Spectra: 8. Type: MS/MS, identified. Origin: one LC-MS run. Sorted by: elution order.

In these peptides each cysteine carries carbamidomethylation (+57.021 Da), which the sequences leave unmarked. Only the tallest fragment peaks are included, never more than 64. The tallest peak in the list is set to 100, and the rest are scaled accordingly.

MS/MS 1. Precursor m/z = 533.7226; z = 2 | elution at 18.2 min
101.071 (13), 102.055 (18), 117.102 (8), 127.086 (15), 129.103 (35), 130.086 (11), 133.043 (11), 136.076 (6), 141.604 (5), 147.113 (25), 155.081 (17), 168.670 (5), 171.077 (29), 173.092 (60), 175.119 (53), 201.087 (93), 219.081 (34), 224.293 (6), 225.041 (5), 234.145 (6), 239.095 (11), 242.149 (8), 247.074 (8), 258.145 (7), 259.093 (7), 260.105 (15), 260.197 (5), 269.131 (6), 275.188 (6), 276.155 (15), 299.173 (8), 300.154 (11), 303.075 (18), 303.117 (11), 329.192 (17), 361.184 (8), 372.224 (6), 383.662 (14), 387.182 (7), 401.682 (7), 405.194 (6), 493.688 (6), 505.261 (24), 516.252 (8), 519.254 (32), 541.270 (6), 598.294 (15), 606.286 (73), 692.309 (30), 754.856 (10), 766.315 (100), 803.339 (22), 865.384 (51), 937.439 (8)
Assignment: DMQGTEEEK
Certainty: 98%
Calculated monoisotopic mass: 1065.4285 Da
Matched intensity: 22%
Protein match: Microtubule-associated protein 2 (MAP2, P11137)
Location: 212-220
Ions assigned:
101.071 13 immonium Q
102.055 18 immonium E
117.102 8 ?
127.086 15 ?
129.103 35 y1-H2O
130.086 11 y1-NH3
133.043 11 ?
136.076 6 ?
141.604 5 ?
147.113 25 y1
155.081 17 ?
168.670 5 ?
171.077 29 ?
173.092 60 ?
175.119 53 ?
201.087 93 ?
219.081 34 a2
224.293 6 ?
225.041 5 ?
234.145 6 ?
239.095 11 ?
242.149 8 ?
247.074 8 b2
258.145 7 y2-H2O
259.093 7 ?
260.105 15 ?
260.197 5 ?
269.131 6 ?
275.188 6 ?
276.155 15 y2
299.173 8 ?
300.154 11 ?
303.075 18 ?
303.117 11 ?
329.192 17 ?
361.184 8 ?
372.224 6 ?
383.662 14 ?
387.182 7 ?
401.682 7 y7-H2O^2
405.194 6 y3
493.688 6 ?
505.261 24 ?
516.252 8 ?
519.254 32 ?
541.270 6 ?
598.294 15 ?
606.286 73 ?
692.309 30 y6
754.856 10 ?
766.315 100 ?
803.339 22 y7-NH3
865.384 51 ?
937.439 8 ?

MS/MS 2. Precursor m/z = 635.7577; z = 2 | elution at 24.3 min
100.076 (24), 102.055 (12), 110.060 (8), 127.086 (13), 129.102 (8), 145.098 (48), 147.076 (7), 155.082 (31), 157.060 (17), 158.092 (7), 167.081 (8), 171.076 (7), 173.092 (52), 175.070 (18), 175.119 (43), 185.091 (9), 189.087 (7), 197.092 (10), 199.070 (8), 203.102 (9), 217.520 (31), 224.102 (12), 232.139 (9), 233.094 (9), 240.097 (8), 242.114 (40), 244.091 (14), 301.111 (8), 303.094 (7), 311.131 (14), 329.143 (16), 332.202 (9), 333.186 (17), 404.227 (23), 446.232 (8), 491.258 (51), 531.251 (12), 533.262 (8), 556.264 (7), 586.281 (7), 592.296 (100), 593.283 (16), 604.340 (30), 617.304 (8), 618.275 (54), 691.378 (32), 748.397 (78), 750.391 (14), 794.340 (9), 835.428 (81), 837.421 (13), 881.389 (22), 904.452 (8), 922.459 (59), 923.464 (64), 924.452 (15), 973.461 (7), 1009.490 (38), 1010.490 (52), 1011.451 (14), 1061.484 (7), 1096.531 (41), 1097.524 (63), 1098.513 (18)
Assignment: EMESCTSAAER
Certainty: 90%
Calculated monoisotopic mass: 1269.4966 Da
Matched intensity: 6%
Protein match: Proline dehydrogenase 1, mitochondrial (PRODH, O43272)
Location: 159-169
Ions assigned:
100.076 24 ?
102.055 12 a1
110.060 8 ?
127.086 13 ?
129.102 8 ?
145.098 48 ?
147.076 7 ?
155.082 31 ?
157.060 17 ?
158.092 7 y1-NH3
167.081 8 ?
171.076 7 ?
173.092 52 ?
175.070 18 ?
175.119 43 y1
185.091 9 ?
189.087 7 ?
197.092 10 ?
199.070 8 ?
203.102 9 ?
217.520 31 ?
224.102 12 ?
232.139 9 ?
233.094 9 a2
240.097 8 ?
242.114 40 ?
244.091 14 ?
301.111 8 ?
303.094 7 ?
311.131 14 ?
329.143 16 ?
332.202 9 ?
333.186 17 ?
404.227 23 ?
446.232 8 y4
491.258 51 ?
531.251 12 ?
533.262 8 y5
556.264 7 ?
586.281 7 ?
592.296 100 ?
593.283 16 ?
604.340 30 ?
617.304 8 ?
618.275 54 ?
691.378 32 ?
748.397 78 ?
750.391 14 ?
794.340 9 y7
835.428 81 ?
837.421 13 ?
881.389 22 ?
904.452 8 ?
922.459 59 ?
923.464 64 ?
924.452 15 ?
973.461 7 ?
1009.490 38 ?
1010.490 52 ?
1011.451 14 ?
1061.484 7 ?
1096.531 41 ?
1097.524 63 ?
1098.513 18 ?

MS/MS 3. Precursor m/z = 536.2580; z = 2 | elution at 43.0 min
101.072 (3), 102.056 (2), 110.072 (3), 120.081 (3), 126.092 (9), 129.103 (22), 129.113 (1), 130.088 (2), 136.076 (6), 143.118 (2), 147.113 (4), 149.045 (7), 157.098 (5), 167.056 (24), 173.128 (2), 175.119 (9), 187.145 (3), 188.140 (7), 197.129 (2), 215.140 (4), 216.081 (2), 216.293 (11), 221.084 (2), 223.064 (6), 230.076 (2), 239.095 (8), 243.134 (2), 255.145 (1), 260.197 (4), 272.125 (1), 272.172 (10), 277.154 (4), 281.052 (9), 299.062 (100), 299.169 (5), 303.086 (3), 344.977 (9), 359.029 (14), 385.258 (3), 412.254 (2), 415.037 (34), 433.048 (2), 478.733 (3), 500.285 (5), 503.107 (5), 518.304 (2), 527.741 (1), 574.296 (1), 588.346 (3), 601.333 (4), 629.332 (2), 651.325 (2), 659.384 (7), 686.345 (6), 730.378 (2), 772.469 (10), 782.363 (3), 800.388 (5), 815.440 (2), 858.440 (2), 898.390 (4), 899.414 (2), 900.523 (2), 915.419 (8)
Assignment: GVDNGEDIPR
Certainty: 99%
Calculated monoisotopic mass: 1070.4993 Da
Matched intensity: 20%
Protein match: IQ motif and SEC7 domain-containing protein 2 (IQSEC2, Q5JU85)
Location: 917-926
Ions assigned:
101.072 3 ?
102.056 2 immonium E
110.072 3 ?
120.081 3 ?
126.092 9 ?
129.103 22 a2
129.113 1 immonium R
130.088 2 ?
136.076 6 ?
143.118 2 ?
147.113 4 ?
149.045 7 ?
157.098 5 b2
167.056 24 ?
173.128 2 ?
175.119 9 y1
187.145 3 ?
188.140 7 ?
197.129 2 ?
215.140 4 ?
216.081 2 ?
216.293 11 ?
221.084 2 ?
223.064 6 ?
230.076 2 ?
239.095 8 ?
243.134 2 ?
255.145 1 y2-NH3
260.197 4 ?
272.125 1 b3
272.172 10 y2
277.154 4 ?
281.052 9 ?
299.062 100 ?
299.169 5 ?
303.086 3 ?
344.977 9 ?
359.029 14 ?
385.258 3 y3
412.254 2 ?
415.037 34 ?
433.048 2 ?
478.733 3 ?
500.285 5 y4
503.107 5 ?
518.304 2 ?
527.741 1 precursor-NH3^2
574.296 1 ?
588.346 3 ?
601.333 4 ?
629.332 2 y5
651.325 2 ?
659.384 7 ?
686.345 6 y6
730.378 2 ?
772.469 10 ?
782.363 3 ?
800.388 5 y7
815.440 2 ?
858.440 2 ?
898.390 4 y8-NH3
899.414 2 ?
900.523 2 ?
915.419 8 y8

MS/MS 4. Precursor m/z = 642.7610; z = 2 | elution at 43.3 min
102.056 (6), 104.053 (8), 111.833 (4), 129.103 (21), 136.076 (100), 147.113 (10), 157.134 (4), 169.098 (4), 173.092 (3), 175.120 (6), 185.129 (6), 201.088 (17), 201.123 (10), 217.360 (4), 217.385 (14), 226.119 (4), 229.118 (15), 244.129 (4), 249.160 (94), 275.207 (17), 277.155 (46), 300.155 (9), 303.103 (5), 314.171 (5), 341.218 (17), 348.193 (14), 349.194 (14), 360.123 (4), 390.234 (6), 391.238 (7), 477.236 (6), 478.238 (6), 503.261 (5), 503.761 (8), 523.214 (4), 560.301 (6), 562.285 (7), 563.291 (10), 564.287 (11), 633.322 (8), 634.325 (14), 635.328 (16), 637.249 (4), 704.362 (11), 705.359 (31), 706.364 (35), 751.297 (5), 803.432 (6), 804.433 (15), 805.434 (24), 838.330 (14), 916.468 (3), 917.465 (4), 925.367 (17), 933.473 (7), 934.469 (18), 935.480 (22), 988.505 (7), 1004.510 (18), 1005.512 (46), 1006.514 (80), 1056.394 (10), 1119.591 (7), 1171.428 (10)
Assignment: IDMSSNNGCMR
Certainty: 90%
Calculated monoisotopic mass: 1283.5057 Da
Matched intensity: 10%
Protein match: Bifunctional glutamate/proline--tRNA ligase (EPRS1, P07814)
Location: 342-352
Ions assigned:
102.056 6 ?
104.053 8 immonium M
111.833 4 ?
129.103 21 ?
136.076 100 ?
147.113 10 ?
157.134 4 ?
169.098 4 ?
173.092 3 ?
175.120 6 y1
185.129 6 ?
201.088 17 ?
201.123 10 a2
217.360 4 ?
217.385 14 ?
226.119 4 ?
229.118 15 b2
244.129 4 ?
249.160 94 ?
275.207 17 ?
277.155 46 ?
300.155 9 ?
303.103 5 ?
314.171 5 ?
341.218 17 ?
348.193 14 ?
349.194 14 ?
360.123 4 ?
390.234 6 ?
391.238 7 ?
477.236 6 ?
478.238 6 ?
503.261 5 ?
503.761 8 ?
523.214 4 y4
560.301 6 ?
562.285 7 ?
563.291 10 ?
564.287 11 ?
633.322 8 ?
634.325 14 ?
635.328 16 ?
637.249 4 y5
704.362 11 ?
705.359 31 ?
706.364 35 ?
751.297 5 y6
803.432 6 ?
804.433 15 ?
805.434 24 ?
838.330 14 y7
916.468 3 ?
917.465 4 ?
925.367 17 y8
933.473 7 ?
934.469 18 ?
935.480 22 ?
988.505 7 ?
1004.510 18 ?
1005.512 46 ?
1006.514 80 ?
1056.394 10 y9
1119.591 7 ?
1171.428 10 y10

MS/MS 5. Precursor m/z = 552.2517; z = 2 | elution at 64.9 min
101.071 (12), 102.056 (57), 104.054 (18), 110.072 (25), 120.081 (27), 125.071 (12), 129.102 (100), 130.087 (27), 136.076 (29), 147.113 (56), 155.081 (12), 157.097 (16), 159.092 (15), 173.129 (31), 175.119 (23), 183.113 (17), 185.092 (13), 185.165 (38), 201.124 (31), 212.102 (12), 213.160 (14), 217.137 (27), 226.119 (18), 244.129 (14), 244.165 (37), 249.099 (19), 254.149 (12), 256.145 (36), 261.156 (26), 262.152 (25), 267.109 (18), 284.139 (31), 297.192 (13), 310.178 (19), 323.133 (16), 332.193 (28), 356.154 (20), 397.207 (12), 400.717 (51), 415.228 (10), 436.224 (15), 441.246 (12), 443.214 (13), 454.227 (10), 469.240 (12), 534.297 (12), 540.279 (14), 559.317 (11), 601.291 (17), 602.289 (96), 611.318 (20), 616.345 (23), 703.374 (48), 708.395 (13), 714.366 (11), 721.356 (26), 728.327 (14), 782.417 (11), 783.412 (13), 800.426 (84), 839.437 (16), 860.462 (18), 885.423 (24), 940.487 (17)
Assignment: MSPWPQDSR
Certainty: 90%
Calculated monoisotopic mass: 1102.4866 Da
Matched intensity: 14%
Protein match: Disks large-associated protein 2 (DLGAP2, Q9P1A6)
Location: 649-657
Ions assigned:
101.071 12 immonium Q
102.056 57 ?
104.054 18 immonium M
110.072 25 ?
120.081 27 ?
125.071 12 ?
129.102 100 ?
130.087 27 ?
136.076 29 ?
147.113 56 ?
155.081 12 ?
157.097 16 ?
159.092 15 immonium W
173.129 31 ?
175.119 23 y1
183.113 17 ?
185.092 13 ?
185.165 38 ?
201.124 31 ?
212.102 12 ?
213.160 14 ?
217.137 27 ?
226.119 18 ?
244.129 14 ?
244.165 37 ?
249.099 19 ?
254.149 12 ?
256.145 36 ?
261.156 26 ?
262.152 25 y2
267.109 18 ?
284.139 31 ?
297.192 13 ?
310.178 19 ?
323.133 16 ?
332.193 28 ?
356.154 20 ?
397.207 12 ?
400.717 51 ?
415.228 10 ?
436.224 15 ?
441.246 12 ?
443.214 13 y7^2
454.227 10 ?
469.240 12 ?
534.297 12 ?
540.279 14 ?
559.317 11 ?
601.291 17 ?
602.289 96 y5
611.318 20 ?
616.345 23 ?
703.374 48 ?
708.395 13 ?
714.366 11 ?
721.356 26 ?
728.327 14 ?
782.417 11 ?
783.412 13 ?
800.426 84 ?
839.437 16 ?
860.462 18 ?
885.423 24 y7
940.487 17 ?
Likely interfering peptide: VTAQGPGLEPSGNIANK, 3+, precursor 551.63. Ions: y1 = 147.11; b2 = 201.12; y2 = 261.16; y3 = 332.19; y5 = 559.32; b7 = 611.32; y6 = 616.35; y7 = 703.37; y8 = 800.43

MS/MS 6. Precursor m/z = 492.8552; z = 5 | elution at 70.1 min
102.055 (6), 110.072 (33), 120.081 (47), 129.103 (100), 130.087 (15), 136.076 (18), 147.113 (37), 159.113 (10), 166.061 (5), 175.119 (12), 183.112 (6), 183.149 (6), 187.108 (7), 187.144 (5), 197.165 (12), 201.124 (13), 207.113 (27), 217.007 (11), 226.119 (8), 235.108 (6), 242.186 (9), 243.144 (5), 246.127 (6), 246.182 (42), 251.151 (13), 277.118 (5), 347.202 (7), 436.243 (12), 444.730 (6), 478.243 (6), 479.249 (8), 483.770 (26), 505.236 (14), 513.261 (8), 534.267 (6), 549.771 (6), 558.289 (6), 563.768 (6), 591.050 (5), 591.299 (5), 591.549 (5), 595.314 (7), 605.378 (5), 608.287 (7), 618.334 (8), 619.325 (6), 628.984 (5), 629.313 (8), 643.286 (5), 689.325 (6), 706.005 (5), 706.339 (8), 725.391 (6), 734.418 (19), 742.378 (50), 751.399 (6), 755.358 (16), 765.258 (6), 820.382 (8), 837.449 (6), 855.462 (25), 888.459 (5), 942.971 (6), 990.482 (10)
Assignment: VSFNKPDSHGGVPIHHYQVDVK
Certainty: 90%
Calculated monoisotopic mass: 2459.2346 Da
Matched intensity: 46%
Protein match: Neural cell adhesion molecule 2 (NCAM2, O15394)
Location: 514-535
Ions assigned:
102.055 6 ?
110.072 33 immonium H
120.081 47 immonium F
129.103 100 y1-H2O
130.087 15 y1-NH3
136.076 18 immonium Y
147.113 37 y1
159.113 10 a2
166.061 5 ?
175.119 12 ?
183.112 6 ?
183.149 6 ?
187.108 7 b2
187.144 5 ?
197.165 12 ?
201.124 13 ?
207.113 27 ?
217.007 11 ?
226.119 8 ?
235.108 6 ?
242.186 9 ?
243.144 5 ?
246.127 6 ?
246.182 42 y2
251.151 13 ?
277.118 5 ?
347.202 7 ?
436.243 12 ?
444.730 6 y7^2
478.243 6 ?
479.249 8 b14^3
483.770 26 ?
505.236 14 ?
513.261 8 y8^2
534.267 6 ?
549.771 6 ?
558.289 6 y15^3
563.768 6 b11^2
591.050 5 ?
591.299 5 ?
591.549 5 ?
595.314 7 ?
605.378 5 ?
608.287 7 ?
618.334 8 y10^2
619.325 6 ?
628.984 5 y17^3
629.313 8 y17^3 M+1
643.286 5 ?
689.325 6 ?
706.005 5 ?
706.339 8 ?
725.391 6 ?
734.418 19 ?
742.378 50 ?
751.399 6 y6
755.358 16 ?
765.258 6 ?
820.382 8 ?
837.449 6 ?
855.462 25 ?
888.459 5 y7
942.971 6 y17^2
990.482 10 ?

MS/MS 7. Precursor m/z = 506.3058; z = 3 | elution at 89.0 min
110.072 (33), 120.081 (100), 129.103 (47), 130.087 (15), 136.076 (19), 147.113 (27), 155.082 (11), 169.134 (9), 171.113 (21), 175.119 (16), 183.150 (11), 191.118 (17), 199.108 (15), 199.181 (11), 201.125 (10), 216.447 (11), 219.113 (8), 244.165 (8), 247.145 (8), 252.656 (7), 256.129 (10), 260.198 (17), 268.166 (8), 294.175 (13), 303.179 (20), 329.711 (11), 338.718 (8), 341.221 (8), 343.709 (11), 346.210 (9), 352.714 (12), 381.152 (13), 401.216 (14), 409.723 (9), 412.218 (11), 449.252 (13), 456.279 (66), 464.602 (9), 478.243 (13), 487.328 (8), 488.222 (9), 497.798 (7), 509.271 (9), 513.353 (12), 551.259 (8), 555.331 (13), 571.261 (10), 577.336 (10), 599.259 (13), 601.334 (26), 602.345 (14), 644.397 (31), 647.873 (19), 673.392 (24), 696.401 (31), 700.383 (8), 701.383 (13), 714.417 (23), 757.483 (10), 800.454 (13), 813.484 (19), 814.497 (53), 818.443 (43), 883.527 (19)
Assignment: RPLHTVVLSLPER
Certainty: 99%
Calculated monoisotopic mass: 1515.8885 Da
Matched intensity: 20%
Protein match: Cerebral cavernous malformations 2 protein (CCM2, Q9BSQ5)
Location: 40-52
Ions assigned:
110.072 33 immonium H
120.081 100 ?
129.103 47 ?
130.087 15 ?
136.076 19 ?
147.113 27 ?
155.082 11 ?
169.134 9 ?
171.113 21 ?
175.119 16 y1
183.150 11 ?
191.118 17 ?
199.108 15 ?
199.181 11 ?
201.125 10 ?
216.447 11 ?
219.113 8 ?
244.165 8 ?
247.145 8 ?
252.656 7 b4^2
256.129 10 ?
260.198 17 ?
268.166 8 ?
294.175 13 b5-H2O^2
303.179 20 b5^2
329.711 11 ?
338.718 8 ?
341.221 8 ?
343.709 11 b6-H2O^2
346.210 9 ?
352.714 12 b6^2
381.152 13 ?
401.216 14 y3
409.723 9 ?
412.218 11 ?
449.252 13 ?
456.279 66 ?
464.602 9 ?
478.243 13 ?
487.328 8 ?
488.222 9 ?
497.798 7 ?
509.271 9 ?
513.353 12 ?
551.259 8 ?
555.331 13 ?
571.261 10 ?
577.336 10 ?
599.259 13 ?
601.334 26 y5
602.345 14 ?
644.397 31 ?
647.873 19 ?
673.392 24 ?
696.401 31 y6-H2O
700.383 8 ?
701.383 13 ?
714.417 23 y6
757.483 10 ?
800.454 13 ?
813.484 19 y7
814.497 53 ?
818.443 43 ?
883.527 19 ?

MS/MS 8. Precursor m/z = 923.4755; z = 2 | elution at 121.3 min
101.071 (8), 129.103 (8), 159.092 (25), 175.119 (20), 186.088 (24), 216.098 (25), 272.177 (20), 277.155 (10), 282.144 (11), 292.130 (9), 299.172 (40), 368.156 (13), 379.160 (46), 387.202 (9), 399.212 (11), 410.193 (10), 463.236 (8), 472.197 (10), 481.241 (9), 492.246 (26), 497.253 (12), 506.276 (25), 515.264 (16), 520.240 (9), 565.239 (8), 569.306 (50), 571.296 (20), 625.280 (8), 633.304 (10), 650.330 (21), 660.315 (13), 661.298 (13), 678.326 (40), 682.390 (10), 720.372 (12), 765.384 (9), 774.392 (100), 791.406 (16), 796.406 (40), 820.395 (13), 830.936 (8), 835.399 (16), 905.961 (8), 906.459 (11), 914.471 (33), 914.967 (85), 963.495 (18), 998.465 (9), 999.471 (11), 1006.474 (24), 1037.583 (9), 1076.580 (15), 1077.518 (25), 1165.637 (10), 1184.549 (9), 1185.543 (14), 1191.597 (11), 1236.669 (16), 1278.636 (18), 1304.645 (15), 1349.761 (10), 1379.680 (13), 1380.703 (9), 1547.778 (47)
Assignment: QGLPATSDIKDVDSLMR
Certainty: 99%
Calculated monoisotopic mass: 1844.9302 Da
Matched intensity: 42%
Protein match: Phospholipid-transporting ATPase IA (ATP8A1, Q9Y2Q0)
Location: 198-214
Ions assigned:
101.071 8 a1
129.103 8 ?
159.092 25 ?
175.119 20 y1
186.088 24 b2
216.098 25 ?
272.177 20 ?
277.155 10 ?
282.144 11 b3-NH3
292.130 9 ?
299.172 40 b3
368.156 13 ?
379.160 46 ?
387.202 9 ?
399.212 11 ?
410.193 10 ?
463.236 8 ?
472.197 10 ?
481.241 9 ?
492.246 26 ?
497.253 12 ?
506.276 25 y4
515.264 16 ?
520.240 9 ?
565.239 8 ?
569.306 50 ?
571.296 20 ?
625.280 8 ?
633.304 10 ?
650.330 21 ?
660.315 13 ?
661.298 13 ?
678.326 40 ?
682.390 10 ?
720.372 12 y6
765.384 9 y14-H2O^2
774.392 100 y14^2
791.406 16 ?
796.406 40 ?
820.395 13 ?
830.936 8 y15^2
835.399 16 y7
905.961 8 ?
906.459 11 ?
914.471 33 precursor-H2O^2
914.967 85 precursor-NH3^2
963.495 18 y8
998.465 9 ?
999.471 11 ?
1006.474 24 ?
1037.583 9 ?
1076.580 15 y9
1077.518 25 ?
1165.637 10 ?
1184.549 9 ?
1185.543 14 ?
1191.597 11 y10
1236.669 16 ?
1278.636 18 y11
1304.645 15 ?
1349.761 10 ?
1379.680 13 y12
1380.703 9 ?
1547.778 47 y14
Likely interfering peptide: NRQPPDSGPMCDLLWSDPQPQNGR, 3+, precursor 922.42. Ions: b3 = 399.21; y5 = 571.30; y7 = 796.41; y9 = 998.47; y10 = 1184.55

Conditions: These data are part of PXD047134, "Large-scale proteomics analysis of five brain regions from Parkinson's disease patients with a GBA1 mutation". Species: Homo sapiens. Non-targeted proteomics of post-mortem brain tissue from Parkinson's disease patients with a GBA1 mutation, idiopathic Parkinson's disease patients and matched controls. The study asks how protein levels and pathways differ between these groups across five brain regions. Sample details: material: brain tissue; clinical group: idiopathic Parkinson's disease. The proteins had been digested by trypsin. The spectra come from Q Exactive HF, and fragmentation was by HCD.